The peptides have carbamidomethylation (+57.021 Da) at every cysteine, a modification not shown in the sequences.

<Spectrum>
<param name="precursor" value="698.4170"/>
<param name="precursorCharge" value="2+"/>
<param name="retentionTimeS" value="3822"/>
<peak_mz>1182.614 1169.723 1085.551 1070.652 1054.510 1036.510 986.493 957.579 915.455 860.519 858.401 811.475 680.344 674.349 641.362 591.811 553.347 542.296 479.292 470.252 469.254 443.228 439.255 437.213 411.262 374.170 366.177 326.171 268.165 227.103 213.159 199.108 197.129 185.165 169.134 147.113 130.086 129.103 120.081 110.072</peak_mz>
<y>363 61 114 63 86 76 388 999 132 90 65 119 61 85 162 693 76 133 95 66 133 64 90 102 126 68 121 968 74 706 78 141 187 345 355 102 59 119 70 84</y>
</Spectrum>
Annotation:
mz,ion
120.081,F immonium
129.103,y1-H2O
130.086,y1-NH3
147.113,y1
185.165,internal-VI-CO
199.108,a2
213.159,internal-VI
227.103,b2
326.171,b3
411.262,a4
439.255,b4
443.228,internal-PPTF
479.292,y9^2+
542.296,internal-PPTFV
641.362,internal-PPTFVV
860.519,y8
957.579,y9
1070.652,y10
1169.723,y11
Top hit: PEVIPPTFVVGIK - highly likely, 90%
Elemental formula: C68H110N14O17 | Mass error: +1.5 ppm | Cleavages seen: 5 of 12 | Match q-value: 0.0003 | From protein: Stretchin-Mlck, isoform R (Strn-Mlck, A1ZA73) | Residues: 1603-1615 | Taxon: Drosophila melanogaster | Precursor neutral mass: 1394.819 Da

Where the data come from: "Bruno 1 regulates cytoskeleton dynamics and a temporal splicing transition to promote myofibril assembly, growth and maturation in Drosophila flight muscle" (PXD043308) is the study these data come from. The sample was sourced from Drosophila melanogaster. Peptides were generated by digestion with trypsin. How were the spectra acquired? On Q Exactive HF, using HCD.